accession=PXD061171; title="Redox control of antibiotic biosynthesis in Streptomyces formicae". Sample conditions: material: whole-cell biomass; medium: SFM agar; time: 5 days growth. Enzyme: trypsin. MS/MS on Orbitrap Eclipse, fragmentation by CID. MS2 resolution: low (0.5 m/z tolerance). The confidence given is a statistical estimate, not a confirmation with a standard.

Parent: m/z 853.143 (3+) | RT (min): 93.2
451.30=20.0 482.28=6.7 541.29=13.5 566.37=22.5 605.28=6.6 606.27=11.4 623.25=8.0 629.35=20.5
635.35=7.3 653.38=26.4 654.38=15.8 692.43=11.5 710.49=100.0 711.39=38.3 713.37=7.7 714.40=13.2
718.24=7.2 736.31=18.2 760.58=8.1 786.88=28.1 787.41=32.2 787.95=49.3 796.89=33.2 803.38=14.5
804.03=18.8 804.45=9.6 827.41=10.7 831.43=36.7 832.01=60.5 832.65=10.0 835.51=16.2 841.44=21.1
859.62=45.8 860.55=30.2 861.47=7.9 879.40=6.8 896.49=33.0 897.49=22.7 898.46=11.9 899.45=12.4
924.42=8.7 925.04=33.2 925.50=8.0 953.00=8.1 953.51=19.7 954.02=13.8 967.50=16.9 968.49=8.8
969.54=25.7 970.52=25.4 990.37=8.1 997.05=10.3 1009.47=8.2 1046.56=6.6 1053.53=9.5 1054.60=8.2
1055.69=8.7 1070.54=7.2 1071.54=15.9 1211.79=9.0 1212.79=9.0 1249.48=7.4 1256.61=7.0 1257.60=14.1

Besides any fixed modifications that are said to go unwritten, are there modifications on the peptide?
Yes, as follows: a TMTpro tag on the N-terminus and a TMTpro tag on K19.

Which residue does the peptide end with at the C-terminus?
Lysine, K.

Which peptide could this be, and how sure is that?
[+304.2071]-IALGTVPVGVESYAWGSDK[+304.2071] (prob. 0.99)

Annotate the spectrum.
* 710.49 = y4
* 859.62 = b6
* 711.39 = y4 M+1
* 831.43 = b14^2
* 896.49 = y5
* 860.55 = b6 M+1
* 653.38 = y3
* 897.49 = y5 M+1
* 566.37 = y2
* 451.30 = y1
* 953.51 = b16^2
* 967.50 = y6
* 714.40 = b12^2 or y10-H2O^2
* 899.45 = y14^2
* 692.43 = y4-H2O
* 1211.79 = b10
* 968.49 = y6 M+1
* 1055.69 = b8
* 760.58 = b5
* 635.35 = y3-H2O
* 1070.54 = y18^2
* 879.40 = y5-NH3

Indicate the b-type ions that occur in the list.
b5, b6, b8, b10, b14 and b16.

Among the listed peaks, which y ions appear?
y1, y2, y3, y4, y5, y6, y14 and y18.